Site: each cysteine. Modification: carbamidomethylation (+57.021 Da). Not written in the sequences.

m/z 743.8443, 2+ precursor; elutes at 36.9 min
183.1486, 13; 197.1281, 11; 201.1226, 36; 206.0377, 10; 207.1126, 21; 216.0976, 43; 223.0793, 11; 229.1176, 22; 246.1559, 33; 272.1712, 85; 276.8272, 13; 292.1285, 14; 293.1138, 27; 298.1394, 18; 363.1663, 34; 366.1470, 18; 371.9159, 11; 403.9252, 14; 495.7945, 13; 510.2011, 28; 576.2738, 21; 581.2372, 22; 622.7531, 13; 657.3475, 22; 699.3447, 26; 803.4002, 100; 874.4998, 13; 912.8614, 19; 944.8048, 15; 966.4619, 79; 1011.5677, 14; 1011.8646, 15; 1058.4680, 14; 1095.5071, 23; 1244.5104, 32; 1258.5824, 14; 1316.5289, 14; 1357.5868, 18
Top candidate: DLYEYGGLGSADAR, probability 0.90
Mods: none
Monoisotopic mass: 1485.6736 Da
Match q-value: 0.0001
Protein: Altered inheritance of mitochondria protein 24, mitochondrial (CTHT_0050020, G0SBE8)
Species: Chaetomium thermophilum
Order not shown by the fragments: D1-L2, G6-L8, G9-D12, A13-R14
Identified fragments: 201.12: a2, 216.10: int GSA, 229.12: b2, 246.16: y2, 576.27: y6, 803.40: y9, 966.46: y10, 1095.51: y11

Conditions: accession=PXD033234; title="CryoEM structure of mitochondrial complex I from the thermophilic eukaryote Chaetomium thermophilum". Species of origin: Thermochaetoides thermophila. Recorded for this sample: material: purified mitochondrial complex I. The digestion used trypsin. Fragmentation by HCD; spectra measured on Orbitrap Fusion Lumos.